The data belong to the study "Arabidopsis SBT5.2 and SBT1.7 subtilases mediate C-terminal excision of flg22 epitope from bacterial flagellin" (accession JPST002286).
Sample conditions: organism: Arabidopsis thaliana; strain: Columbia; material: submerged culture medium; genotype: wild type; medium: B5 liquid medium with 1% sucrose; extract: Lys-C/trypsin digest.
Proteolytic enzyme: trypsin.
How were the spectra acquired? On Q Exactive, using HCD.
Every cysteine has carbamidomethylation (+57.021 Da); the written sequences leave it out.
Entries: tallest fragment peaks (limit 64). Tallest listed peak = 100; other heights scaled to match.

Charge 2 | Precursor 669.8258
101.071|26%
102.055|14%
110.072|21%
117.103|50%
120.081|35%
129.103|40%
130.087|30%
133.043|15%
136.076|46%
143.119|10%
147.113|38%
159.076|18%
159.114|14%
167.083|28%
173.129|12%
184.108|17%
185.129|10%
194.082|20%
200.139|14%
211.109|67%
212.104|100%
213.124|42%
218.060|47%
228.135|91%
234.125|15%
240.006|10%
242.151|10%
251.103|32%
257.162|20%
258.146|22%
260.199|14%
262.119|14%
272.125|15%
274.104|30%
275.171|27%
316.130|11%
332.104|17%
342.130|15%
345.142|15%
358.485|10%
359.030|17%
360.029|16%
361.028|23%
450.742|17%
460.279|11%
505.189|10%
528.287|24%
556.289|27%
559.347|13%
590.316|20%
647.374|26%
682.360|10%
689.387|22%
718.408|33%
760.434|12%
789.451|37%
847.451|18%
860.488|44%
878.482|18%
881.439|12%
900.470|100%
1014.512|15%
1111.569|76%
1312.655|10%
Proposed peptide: GCNFAAAASTIQK, secure
Mods: only the fixed ones
Elemental formula: C56H91N17O19S
Calculated mass: 1337.6398 Da
Mass error: -2.0 ppm
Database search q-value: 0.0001
Precursor neutral mass: 1337.637 Da
Order not shown by the fragments: G1-C2, A8-I11
Annotation: 101.071: imm(Q); 120.081: imm(F); 129.103: y1-H2O; 130.087: y1-NH3; 133.043: imm(C(cam)); 147.113: y1; 218.060: b2; 257.162: y2-H2O; 258.146: y2-NH3; 275.171: y2; 332.104: b3; 647.374: y6; 718.408: y7; 789.451: y8; 860.488: y9
Another precursor seems to contribute: VQPNPDEVAEIK/2 at m/z 669.85, with 228.135: b2; 260.199: y2; 460.279: y4; 559.347: y5; 900.470: y8; 1014.512: y9; 1111.569: y10